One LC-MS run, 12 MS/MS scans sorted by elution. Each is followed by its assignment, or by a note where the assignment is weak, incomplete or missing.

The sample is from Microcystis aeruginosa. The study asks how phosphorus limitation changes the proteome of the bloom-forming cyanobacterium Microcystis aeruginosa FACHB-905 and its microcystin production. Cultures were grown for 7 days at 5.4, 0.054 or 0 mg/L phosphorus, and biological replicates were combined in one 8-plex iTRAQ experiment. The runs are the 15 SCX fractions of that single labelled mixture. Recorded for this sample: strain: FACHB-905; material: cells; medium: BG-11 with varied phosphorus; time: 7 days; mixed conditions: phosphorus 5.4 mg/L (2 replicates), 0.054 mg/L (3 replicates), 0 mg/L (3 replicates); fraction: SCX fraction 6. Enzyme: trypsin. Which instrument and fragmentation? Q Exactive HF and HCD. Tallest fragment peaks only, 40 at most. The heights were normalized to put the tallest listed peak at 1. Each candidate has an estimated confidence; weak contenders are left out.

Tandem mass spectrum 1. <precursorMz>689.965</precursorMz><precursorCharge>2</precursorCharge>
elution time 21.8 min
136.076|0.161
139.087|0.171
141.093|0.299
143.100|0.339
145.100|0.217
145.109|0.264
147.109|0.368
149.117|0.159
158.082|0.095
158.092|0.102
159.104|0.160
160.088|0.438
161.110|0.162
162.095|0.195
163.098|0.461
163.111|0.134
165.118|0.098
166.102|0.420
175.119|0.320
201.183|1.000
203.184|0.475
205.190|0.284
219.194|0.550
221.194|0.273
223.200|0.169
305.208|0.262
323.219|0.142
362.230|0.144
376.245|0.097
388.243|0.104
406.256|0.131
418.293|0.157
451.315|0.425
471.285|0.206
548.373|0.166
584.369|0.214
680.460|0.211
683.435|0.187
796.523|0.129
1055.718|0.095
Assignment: unidentified

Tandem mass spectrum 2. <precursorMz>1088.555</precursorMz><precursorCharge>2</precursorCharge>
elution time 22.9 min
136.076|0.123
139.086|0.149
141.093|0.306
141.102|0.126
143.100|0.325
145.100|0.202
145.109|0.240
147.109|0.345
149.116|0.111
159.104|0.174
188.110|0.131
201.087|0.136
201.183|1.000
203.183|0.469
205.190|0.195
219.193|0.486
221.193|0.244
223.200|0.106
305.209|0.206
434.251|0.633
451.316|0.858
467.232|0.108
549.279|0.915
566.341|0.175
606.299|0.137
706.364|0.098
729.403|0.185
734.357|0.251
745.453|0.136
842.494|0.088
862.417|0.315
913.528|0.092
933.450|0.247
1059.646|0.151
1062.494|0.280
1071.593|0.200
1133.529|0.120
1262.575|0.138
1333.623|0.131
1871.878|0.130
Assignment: (+304.21)-EDGQQAEAEALYDK(+304.21) as its M+1 isotope, probability 0.99
Modifications: an iTRAQ 8-plex tag on the N-terminus and an iTRAQ 8-plex tag on K14
Molecular formula: C79[13C]14H147N23[15N]2O34
Bonds covered: 13 of 13
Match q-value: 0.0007
Fragment matches:
b(2)	549.279
y(1)	451.316
b(1)	434.251
b(5)	862.417
b(7)	1062.494
b(4)	734.357
b(6)	933.450
cleaved tag	305.209
y(3)	729.403
y(2)	566.341
b(9)	1262.575
b(3)	606.299
int AE	201.087
imm(Y)	136.076
b(8)	1133.529
a(4)	706.364
y(5)	913.528
y(4)	842.494

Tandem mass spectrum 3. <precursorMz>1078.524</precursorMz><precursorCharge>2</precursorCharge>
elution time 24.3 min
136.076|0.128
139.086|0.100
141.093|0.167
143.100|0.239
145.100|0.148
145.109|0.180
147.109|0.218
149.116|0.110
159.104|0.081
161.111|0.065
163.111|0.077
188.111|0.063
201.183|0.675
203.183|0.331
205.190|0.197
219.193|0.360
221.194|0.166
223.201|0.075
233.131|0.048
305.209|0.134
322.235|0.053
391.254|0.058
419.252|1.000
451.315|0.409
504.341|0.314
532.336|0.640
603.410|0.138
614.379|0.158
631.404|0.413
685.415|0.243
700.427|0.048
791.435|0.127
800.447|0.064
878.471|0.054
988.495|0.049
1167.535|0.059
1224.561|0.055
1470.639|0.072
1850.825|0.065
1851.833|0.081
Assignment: (+304.21)-NLVC(+57.02)SC(+57.02)EGMDAYK(+304.21) as its M+1 isotope, probability 0.99
Modifications: an iTRAQ 8-plex tag on the N-terminus, carbamidomethylation on C4, carbamidomethylation on C6 and an iTRAQ 8-plex tag on K13
Molecular formula: C76[13C]14H147N23[15N]2O29S3
Bonds covered: 11 of 12
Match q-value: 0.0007
Fragment matches:
b(1)	419.252
b(2)	532.336
b(3)	631.404
y(1)	451.315
a(2)	504.341
y(3)	685.415
y(2)	614.379
a(3)	603.410
cleaved tag	305.209
imm(Y)	136.076
b(4)	791.435
b(10)	1470.639
y(4)	800.447
b(7)	1167.535
a(1)	391.254
b(8)	1224.561
b(5)	878.471
y(6)	988.495

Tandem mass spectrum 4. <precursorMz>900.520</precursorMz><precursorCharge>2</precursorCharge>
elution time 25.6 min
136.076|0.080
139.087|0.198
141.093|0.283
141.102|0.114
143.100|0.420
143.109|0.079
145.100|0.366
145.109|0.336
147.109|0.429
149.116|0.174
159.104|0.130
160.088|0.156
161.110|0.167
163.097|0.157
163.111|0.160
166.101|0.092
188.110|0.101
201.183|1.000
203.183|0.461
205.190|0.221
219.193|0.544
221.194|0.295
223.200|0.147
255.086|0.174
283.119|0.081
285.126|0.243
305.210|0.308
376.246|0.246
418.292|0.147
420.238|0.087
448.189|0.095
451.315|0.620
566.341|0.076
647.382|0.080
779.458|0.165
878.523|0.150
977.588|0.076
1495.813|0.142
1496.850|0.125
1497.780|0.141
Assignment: (+304.21)-PTYLVVQEDK(+304.21), probability 0.85
Modifications: an iTRAQ 8-plex tag on the N-terminus and an iTRAQ 8-plex tag on K10
Molecular formula: C68[13C]14H134N18[15N]2O24
Bonds covered: 5 of 9
Fragment matches:
y(1)	451.315
cleaved tag	305.210
b(4)	779.458
b(5)	878.523
imm(Y)	136.076
y(2)	566.341
b(6)	977.588

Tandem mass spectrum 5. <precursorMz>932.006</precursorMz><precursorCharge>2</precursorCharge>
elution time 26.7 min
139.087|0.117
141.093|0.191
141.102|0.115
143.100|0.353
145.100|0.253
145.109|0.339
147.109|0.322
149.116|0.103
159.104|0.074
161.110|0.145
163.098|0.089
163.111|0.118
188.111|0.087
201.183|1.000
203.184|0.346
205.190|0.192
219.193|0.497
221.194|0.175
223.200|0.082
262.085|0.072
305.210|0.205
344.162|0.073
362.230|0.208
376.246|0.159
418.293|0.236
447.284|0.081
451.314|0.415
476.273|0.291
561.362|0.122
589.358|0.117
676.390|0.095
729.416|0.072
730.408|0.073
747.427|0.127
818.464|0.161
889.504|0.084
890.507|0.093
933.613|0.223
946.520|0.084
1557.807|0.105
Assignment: (+304.21)-GNLSAAAGFGMEK(+304.21) as its M+2 isotope, probability 0.99
Modifications: an iTRAQ 8-plex tag on the N-terminus and an iTRAQ 8-plex tag on K13
Molecular formula: C67[13C]14H133N21[15N]2O24S
Bonds covered: 9 of 12
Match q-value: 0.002
Fragment matches:
y(1)	451.314
b(2)	476.273
b(1)	362.230
cleaved tag	305.210
b(6)	818.464
b(5)	747.427
a(3)	561.362
b(3)	589.358
b(4)	676.390
b(7) M+1	890.507
b(8)	946.520
b(7)	889.504
b(5)-H2O	729.416

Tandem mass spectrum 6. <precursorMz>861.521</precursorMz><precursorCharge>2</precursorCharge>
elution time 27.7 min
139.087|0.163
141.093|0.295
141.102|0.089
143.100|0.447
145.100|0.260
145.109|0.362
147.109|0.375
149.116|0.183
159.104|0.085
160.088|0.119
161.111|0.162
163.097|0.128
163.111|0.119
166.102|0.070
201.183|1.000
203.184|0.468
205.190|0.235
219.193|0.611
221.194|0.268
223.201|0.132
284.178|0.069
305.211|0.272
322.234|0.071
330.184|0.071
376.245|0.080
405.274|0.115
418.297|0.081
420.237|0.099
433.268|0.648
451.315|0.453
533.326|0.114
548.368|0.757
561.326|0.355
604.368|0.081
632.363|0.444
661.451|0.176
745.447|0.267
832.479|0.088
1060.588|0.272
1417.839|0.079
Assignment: (+304.21)-QQAISLDLPK(+304.21) as its M+1 isotope, probability 0.99
Modifications: an iTRAQ 8-plex tag on the N-terminus and an iTRAQ 8-plex tag on K10
Molecular formula: C63[13C]14H133N19[15N]2O22
Bonds covered: 8 of 9
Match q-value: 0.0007
Fragment matches:
y(2)	548.368
b(1)	433.268
y(1)	451.315
b(3)	632.363
b(2)	561.326
b(7)	1060.588
cleaved tag	305.211
b(4)	745.447
y(3)	661.451
a(1)	405.274
a(2)	533.326
b(5)	832.479
a(3)	604.368

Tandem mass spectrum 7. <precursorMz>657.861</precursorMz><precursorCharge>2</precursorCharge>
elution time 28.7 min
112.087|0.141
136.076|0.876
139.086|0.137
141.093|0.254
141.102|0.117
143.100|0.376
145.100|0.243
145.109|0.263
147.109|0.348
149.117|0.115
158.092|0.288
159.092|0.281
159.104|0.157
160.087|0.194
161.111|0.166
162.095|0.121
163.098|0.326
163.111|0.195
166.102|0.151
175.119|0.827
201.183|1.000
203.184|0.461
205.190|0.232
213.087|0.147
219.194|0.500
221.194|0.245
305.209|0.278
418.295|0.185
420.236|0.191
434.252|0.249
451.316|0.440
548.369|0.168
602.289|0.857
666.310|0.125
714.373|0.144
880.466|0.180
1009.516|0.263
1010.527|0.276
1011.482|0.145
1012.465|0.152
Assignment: none found

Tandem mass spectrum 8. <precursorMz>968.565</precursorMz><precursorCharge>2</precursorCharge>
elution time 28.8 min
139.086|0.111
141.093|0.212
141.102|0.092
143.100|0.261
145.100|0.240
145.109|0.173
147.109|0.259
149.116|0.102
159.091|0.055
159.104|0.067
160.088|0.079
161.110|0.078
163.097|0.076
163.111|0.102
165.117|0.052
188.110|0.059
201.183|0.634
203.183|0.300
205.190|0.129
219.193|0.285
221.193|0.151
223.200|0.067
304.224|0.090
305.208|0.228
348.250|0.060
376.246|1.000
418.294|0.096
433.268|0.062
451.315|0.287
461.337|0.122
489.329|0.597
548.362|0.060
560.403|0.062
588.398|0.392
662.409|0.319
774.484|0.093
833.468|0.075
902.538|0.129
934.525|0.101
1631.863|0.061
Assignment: (+304.21)-AIVWQVTGNPNK(+304.21) as its M+1 isotope, probability 0.99
Modifications: an iTRAQ 8-plex tag on the N-terminus and an iTRAQ 8-plex tag on K12
Molecular formula: C74[13C]14H143N23[15N]2O23
Bonds covered: 9 of 11
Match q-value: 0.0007
Fragment matches:
b(1)	376.246
b(2)	489.329
b(3)	588.398
y(3)	662.409
y(1)	451.315
cleaved tag	305.208
b(5)	902.538
a(2)	461.337
y(6)	934.525
b(4)	774.484
y(5)	833.468
a(3)	560.403
a(1)	348.250
imm(W)	159.091

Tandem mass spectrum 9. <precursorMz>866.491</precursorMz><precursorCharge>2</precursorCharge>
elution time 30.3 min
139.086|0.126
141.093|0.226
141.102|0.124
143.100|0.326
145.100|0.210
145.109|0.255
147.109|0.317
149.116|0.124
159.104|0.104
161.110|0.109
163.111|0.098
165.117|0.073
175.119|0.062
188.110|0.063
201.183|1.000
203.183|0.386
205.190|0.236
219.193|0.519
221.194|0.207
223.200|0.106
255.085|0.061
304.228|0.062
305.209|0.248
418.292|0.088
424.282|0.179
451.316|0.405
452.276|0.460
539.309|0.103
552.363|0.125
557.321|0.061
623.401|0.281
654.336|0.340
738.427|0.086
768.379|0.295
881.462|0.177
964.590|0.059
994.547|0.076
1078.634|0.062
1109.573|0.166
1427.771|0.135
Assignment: (+304.21)-FSN(+0.98)NILDATK(+304.21), probability 0.99
Modifications: an iTRAQ 8-plex tag on the N-terminus, deamidation on N3 and an iTRAQ 8-plex tag on K10
Molecular formula: C63[13C]14H126N18[15N]2O24
Bonds covered: 9 of 9
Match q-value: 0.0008
Fragment matches:
b(1)	452.276
y(1)	451.316
b(3)	654.336
b(4)	768.379
y(3)	623.401
cleaved tag	305.209
a(1)	424.282
b(5)	881.462
b(7)	1109.573
y(2)	552.363
b(2)	539.309
y(4)	738.427
b(6)	994.547
y(7)	1078.634
y(6)	964.590

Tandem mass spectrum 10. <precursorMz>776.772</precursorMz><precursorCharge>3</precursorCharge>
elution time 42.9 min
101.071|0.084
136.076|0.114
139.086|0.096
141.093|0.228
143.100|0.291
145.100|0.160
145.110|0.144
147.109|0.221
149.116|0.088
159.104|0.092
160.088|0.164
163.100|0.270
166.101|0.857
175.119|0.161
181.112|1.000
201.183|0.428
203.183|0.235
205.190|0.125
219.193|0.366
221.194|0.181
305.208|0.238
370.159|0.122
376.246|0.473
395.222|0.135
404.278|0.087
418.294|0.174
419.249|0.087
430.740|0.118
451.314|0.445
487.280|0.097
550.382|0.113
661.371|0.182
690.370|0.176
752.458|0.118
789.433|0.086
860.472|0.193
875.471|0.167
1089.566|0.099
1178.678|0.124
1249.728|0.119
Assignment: (+304.21)-NIEVDVN(+0.98)SIFDVQVK(+304.21), probability 0.35; else (+304.21)-NIEVDVNSIFDVQVK(+304.21) as its M+1 isotope, probability 0.35
A deamidated peptide is hard to tell from a heavier isotope of the unmodified one.
Fragment matches under the best match:
y(1)	451.314
cleaved tag	305.208
b(3)	661.371
b(5)	875.471
y(2)	550.382
b(7)	1089.566
b(1)	419.249
imm(Q)	101.071

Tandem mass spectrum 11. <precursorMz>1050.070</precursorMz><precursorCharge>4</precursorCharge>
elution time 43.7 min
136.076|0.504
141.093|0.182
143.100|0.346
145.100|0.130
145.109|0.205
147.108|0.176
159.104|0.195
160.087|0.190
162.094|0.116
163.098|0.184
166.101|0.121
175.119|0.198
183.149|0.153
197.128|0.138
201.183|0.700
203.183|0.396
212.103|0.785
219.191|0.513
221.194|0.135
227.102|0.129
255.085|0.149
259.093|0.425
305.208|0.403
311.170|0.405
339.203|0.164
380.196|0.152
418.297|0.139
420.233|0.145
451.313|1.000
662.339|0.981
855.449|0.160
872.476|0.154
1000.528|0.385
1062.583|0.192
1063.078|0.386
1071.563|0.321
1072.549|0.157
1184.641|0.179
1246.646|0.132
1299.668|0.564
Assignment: (+304.21)-DNQPIQAIDPNVTFTLPVVNLQNLSHSEQQVK(+304.21) as its M+2 isotope, probability 0.70; else (+304.21)-DNQPIQAIDPNVTFTLPVVN(+0.98)LQNLSHSEQQVK(+304.21) as its M+1 isotope, probability 0.05; else (+304.21)-DNQPIQAIDPNVTFTLPVVNLQN(+0.98)LSHSEQQVK(+304.21) as its M+1 isotope, probability 0.05; else (+304.21)-DNQPIQAIDPN(+0.98)VTFTLPVVNLQNLSHSEQQVK(+304.21) as its M+1 isotope, probability 0.05
A deamidated peptide is hard to tell from a heavier isotope of the unmodified one.
Fragment matches under the best match:
y(1)	451.313
b(3)	662.339
b(9)	1299.668
int PNV	311.170
cleaved tag	305.208
y(16)++ M+1	1063.078
b(6)	1000.528
b(7)	1071.563
y(16)++	1062.583
b(8)	1184.641
b(5)-NH3	855.449
b(5)	872.476
b(1)	420.233
y(8)	1246.646

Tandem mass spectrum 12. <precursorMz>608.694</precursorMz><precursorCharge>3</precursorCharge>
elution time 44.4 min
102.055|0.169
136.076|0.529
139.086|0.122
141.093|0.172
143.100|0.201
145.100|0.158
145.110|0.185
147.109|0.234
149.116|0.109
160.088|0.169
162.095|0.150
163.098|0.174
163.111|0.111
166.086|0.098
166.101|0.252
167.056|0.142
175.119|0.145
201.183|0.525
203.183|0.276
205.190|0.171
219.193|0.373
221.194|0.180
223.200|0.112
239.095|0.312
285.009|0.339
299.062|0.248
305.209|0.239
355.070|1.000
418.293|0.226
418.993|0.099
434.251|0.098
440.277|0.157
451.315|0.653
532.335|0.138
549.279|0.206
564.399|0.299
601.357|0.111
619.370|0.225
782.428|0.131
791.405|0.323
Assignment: (+304.21)-LNSYIDTFLK(+304.21) as its M+2 isotope, probability 0.99
Modifications: an iTRAQ 8-plex tag on the N-terminus and an iTRAQ 8-plex tag on K10
Molecular formula: C71[13C]14H136N18[15N]2O23
Bonds covered: 6 of 9
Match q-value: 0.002
Fragment matches:
y(1)	451.315
imm(Y)	136.076
y(2)	564.399
cleaved tag	305.209
b(1)	418.293
b(3)	619.370
b(2)	532.335
b(4)	782.428
b(3)-H2O	601.357